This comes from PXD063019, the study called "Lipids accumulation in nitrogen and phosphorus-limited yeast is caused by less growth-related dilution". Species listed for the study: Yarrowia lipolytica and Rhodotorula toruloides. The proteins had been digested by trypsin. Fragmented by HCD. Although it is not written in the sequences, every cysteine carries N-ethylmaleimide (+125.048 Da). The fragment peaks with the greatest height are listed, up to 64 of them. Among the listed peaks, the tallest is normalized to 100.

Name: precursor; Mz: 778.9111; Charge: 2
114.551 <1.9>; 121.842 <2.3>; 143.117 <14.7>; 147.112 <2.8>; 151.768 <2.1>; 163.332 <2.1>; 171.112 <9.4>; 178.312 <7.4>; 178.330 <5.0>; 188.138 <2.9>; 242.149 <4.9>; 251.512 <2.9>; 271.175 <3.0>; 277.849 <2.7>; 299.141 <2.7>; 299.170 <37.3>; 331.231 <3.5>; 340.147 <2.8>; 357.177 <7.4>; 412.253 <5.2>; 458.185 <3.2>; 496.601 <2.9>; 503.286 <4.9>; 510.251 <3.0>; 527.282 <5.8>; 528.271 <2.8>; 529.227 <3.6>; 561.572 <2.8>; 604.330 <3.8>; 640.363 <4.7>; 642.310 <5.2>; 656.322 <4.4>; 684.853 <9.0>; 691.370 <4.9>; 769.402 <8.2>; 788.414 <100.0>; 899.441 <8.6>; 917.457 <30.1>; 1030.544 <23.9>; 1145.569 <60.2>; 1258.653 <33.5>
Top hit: GLQIDLEPSTGDAIK - 99%
Mods: none
Elemental formula: C67H113N17O25
Matched intensity: 88%
Backbone bonds with an ion: 11 of 14
Ions assigned:
m/z 147.112: y1
m/z 331.231: y3
m/z 503.286: y5
m/z 604.330: y6
m/z 691.370: y7
m/z 788.414: y8
m/z 917.457: y9
m/z 1030.544: y10
m/z 1145.569: y11
m/z 1258.653: y12
m/z 171.112: b2
m/z 299.170: b3
m/z 412.253: b4
m/z 527.282: b5
m/z 640.363: b6
m/z 769.402: b7
m/z 899.441: y9-H2O
m/z 684.853: y13-H2O++
m/z 510.251: b5-NH3
m/z 143.117: a2
m/z 271.175: a3
m/z 242.149: int(LQ)
m/z 357.177: int(QID)
m/z 458.185: int(PSTGD)
m/z 529.227: int(PSTGDA)